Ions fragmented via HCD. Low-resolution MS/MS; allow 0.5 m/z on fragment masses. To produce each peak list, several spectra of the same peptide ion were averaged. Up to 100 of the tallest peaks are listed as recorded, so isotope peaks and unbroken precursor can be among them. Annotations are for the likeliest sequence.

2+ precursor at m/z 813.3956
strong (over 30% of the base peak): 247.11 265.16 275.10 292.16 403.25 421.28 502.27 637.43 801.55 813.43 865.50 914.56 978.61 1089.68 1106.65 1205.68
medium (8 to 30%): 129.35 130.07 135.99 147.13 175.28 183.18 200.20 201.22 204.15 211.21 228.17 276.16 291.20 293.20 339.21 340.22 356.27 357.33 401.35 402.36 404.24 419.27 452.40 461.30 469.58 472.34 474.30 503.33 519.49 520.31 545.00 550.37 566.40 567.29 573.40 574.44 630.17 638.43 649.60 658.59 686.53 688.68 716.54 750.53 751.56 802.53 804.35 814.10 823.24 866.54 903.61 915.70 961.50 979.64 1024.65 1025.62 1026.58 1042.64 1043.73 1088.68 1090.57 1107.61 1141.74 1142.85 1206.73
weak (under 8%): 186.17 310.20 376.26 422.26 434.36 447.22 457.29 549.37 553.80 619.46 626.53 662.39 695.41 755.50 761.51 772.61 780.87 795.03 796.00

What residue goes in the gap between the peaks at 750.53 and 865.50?
Peak-to-peak difference 114.97; matches aspartate (D), residue mass 115.03.

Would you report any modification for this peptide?
Yes - oxidation on M10.

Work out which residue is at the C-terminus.
K, lysine.

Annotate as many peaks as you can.
| m/z | ion |
|---|---|
| 403.25 | b3-H2O |
| 978.61 | y9 |
| 865.50 | y8 |
| 637.43 | y6 |
| 421.28 | b3 |
| 1106.65 | y10 |
| 1205.68 | y11 |
| 502.27 | b4-H2O |
| 265.16 | a2 |
| 1042.64 | b9-H2O |
| 750.53 | y7 |
| 566.40 | y5 |
| 419.27 | y4 |
| 1107.61 | y10 isotope |
| 979.64 | y9 isotope |
| 291.20 | y3 |
| 866.54 | y8 isotope |
| 1206.73 | y11 isotope |
| 147.13 | y1 |
| 1043.73 | b9-H2O isotope |
| 204.15 | y2 |
| 401.35 | y4-H2O |
| 520.31 | b4 |
| 751.56 | y7 isotope |
| 804.35 | prec-H2O^2+ |
| 293.20 | b2 |
| 638.43 | y6 isotope |
| 1088.68 | y10-H2O |
| 186.17 | y2-H2O |
| 761.51 | b6 |
| 619.46 | y6-H2O |
| 422.26 | b3 isotope |
| 549.37 | y5-NH3 |
| 553.80 | y10^2+ |

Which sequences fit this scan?
EYQVQLDIAM(ox)QSGK
Probability correct: 99%
Alternatives: none

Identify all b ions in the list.
b2, b3, b4 and b6.

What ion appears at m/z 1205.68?
What appears at m/z 1205.68 is y11, namely the last 11 residues (VQLDIAMQSGK), charge 1+.